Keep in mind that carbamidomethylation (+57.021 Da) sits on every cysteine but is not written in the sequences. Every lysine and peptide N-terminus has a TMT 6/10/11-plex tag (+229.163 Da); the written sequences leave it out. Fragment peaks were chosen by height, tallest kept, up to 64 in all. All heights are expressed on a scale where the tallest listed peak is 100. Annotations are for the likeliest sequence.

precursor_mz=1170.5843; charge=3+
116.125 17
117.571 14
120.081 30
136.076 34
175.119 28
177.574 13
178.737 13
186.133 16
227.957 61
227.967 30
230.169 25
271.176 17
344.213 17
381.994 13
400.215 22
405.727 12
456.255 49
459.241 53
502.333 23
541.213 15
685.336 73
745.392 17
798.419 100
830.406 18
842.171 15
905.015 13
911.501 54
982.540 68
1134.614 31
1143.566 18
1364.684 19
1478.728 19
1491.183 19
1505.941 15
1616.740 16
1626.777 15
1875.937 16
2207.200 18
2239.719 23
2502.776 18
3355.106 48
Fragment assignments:
m/z 120.08: imm(F)
m/z 136.08: imm(Y)
m/z 175.12: y1
m/z 230.17: intact tag
m/z 271.18: y2-NH3
m/z 344.21: b1
m/z 459.24: b2
m/z 502.33: y4
m/z 685.34: b4
m/z 798.42: b5
m/z 911.50: b6
m/z 982.54: b7
m/z 1134.61: y9
Likeliest peptide: NDPEILAMTNLVNSYQNNDINEFETILR (fairly high, 90%)
Modifications: only the fixed ones; Elemental formula: C149[13C]4H242N39[15N]O52S; Calculated mass: 3508.7347 Da; Explained intensity: 49%; Backbone bonds with an ion: 9 of 27; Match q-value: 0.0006; Protein: COP9 signalosome complex subunit 2 (alien, Q94899); Position in protein: 305-332; Precursor neutral mass: 3508.731 Da; Order taken from the database: P3-E4, M8-D19, I20-E24, T25-L27

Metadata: The material is from Drosophila melanogaster. Conditions of this sample: material: embryos; time: 18-24 h after egg laying; extract: anti-HA immunoprecipitation; mixed conditions: BRWD3-HA IP and Oregon-R control IP, 3 replicates each. Cleaved with trypsin. Instrument = Orbitrap Fusion; fragmentation = HCD.